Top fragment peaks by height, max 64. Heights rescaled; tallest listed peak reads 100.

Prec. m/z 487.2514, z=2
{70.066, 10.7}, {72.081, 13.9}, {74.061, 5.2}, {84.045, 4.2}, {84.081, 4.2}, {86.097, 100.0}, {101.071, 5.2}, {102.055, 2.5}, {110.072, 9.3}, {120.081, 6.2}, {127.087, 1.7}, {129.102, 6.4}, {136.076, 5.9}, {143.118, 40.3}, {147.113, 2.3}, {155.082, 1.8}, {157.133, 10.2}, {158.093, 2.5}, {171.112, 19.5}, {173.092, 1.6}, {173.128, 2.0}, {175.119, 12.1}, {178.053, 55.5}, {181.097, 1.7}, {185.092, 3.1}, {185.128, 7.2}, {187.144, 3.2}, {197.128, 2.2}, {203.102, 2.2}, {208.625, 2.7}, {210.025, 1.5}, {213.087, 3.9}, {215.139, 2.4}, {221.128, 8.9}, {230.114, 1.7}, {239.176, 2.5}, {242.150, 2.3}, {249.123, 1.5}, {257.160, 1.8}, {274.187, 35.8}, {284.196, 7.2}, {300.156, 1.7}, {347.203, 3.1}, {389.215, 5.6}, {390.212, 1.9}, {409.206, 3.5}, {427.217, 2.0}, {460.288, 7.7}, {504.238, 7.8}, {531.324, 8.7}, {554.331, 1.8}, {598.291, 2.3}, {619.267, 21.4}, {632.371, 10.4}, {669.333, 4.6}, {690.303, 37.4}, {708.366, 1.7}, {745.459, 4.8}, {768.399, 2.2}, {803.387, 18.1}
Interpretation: GLLADDDVR
ID confidence: 99%
Other contenders: n/a
Modified residues: none | Calculated mass: 972.4876 Da | Precursor mass error: +0.6 ppm | Share of listed intensity explained: 61% | Bond coverage: 7 of 8 | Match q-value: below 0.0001 | Protein: Biotin-dependent 3-methylcrotonyl-coenzyme A carboxylase alpha1 subunit (RAM_40715, A0A9R0P5G7) | Position in protein: 426-434 | Order not shown by the fragments: G1-L2
Interpreted peaks: 72.081: imm. V, 86.097: imm. L/I, 143.118: a2+, 157.133: internal-LA-CO, 158.093: y1-NH3+, 171.112: b2+, 175.119: y1+, 185.128: internal-LA, 257.160: y2-NH3+, 274.187: y2+, 284.196: b3+, 300.156: internal-LAD, 389.215: y3+, 504.238: y4+, 619.267: y5+, 690.303: y6+, 803.387: y7+

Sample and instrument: The sample was sourced from Amycolatopsis mediterranei S699. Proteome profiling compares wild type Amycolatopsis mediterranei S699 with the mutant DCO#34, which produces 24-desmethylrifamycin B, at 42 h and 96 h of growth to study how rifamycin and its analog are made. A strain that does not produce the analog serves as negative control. Protease: trypsin. Instrument for these spectra: Q Exactive.